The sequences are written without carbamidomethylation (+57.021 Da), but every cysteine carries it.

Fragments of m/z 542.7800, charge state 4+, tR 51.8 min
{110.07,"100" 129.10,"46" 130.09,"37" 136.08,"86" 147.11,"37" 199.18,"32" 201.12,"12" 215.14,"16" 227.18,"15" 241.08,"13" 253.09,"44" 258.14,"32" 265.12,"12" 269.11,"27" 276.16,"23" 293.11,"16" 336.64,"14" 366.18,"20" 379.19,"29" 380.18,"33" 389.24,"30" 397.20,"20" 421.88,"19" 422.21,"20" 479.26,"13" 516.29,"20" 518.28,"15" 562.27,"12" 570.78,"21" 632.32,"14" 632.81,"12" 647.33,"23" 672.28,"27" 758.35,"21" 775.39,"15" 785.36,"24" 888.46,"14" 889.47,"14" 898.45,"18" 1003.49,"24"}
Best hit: KMHYEILIHDLQEEIEK [99%]
Elemental formula: C97H154N24O30S
Calculated monoisotopic mass: 2167.0983 Da
Explained intensity: 88%
Cleavages seen: 10 of 16
Protein: Mast cell carboxypeptidase A (CPA3, P15088)
Position in protein: 86-102
Organism: Homo sapiens
Measured neutral mass: 2167.091 Da
Order not fixed by the main ion series: K1-H3, Y4-I8
Fragment ions: 110.07 -> imm. H, 136.08 -> imm. Y, 129.10 -> y1-H2O, 253.09 -> int. HD, 147.11 -> y1, 130.09 -> y1-NH3, 380.18 -> b3-NH3, 199.18 -> int. IL-CO, 258.14 -> y2-H2O, 389.24 -> y3, 379.19 -> b3-H2O, 269.11 -> int. MH, 672.28 -> b5-NH3, 1003.49 -> y8, 785.36 -> b6-NH3, 647.33 -> y5, 276.16 -> y2, 758.35 -> y6-NH3, 570.78 -> y9++, 366.18 -> int. IHD, 397.20 -> b3, 898.45 -> b7-NH3, 293.11 -> int. YE, 518.28 -> y4, 227.18 -> int. IL, 775.39 -> y6, 336.64 -> b5-NH3++, 889.47 -> y7 isotope, 888.46 -> y7, 479.26 -> int. LIHD, 562.27 -> y9-NH3++, 265.12 -> int. YE-CO

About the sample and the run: Sample origin: Homo sapiens. Fragmentation type: HCD.